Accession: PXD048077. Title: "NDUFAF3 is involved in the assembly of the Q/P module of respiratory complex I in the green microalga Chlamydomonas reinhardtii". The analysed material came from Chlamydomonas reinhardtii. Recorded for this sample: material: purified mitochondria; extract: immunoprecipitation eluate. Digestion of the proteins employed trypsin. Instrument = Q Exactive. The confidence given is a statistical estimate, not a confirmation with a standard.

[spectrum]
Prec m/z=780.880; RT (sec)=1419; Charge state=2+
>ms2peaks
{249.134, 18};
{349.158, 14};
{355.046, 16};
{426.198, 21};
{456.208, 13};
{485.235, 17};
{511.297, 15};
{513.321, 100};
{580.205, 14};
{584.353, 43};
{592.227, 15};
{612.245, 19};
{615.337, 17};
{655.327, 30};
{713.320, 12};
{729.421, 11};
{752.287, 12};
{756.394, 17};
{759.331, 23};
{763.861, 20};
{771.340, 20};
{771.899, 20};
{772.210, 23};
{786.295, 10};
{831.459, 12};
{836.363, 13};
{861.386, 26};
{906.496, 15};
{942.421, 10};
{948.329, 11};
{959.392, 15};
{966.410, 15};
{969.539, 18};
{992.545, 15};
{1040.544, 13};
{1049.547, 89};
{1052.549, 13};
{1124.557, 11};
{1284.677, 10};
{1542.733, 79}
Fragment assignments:
- y4, 513.321
- y5 +A, 584.353
- y10, 1049.547
- b9-H2O, 959.392
Top candidate: YANYGSGTYAPLQR (uncertain)
Neutral mass: 1559.745 Da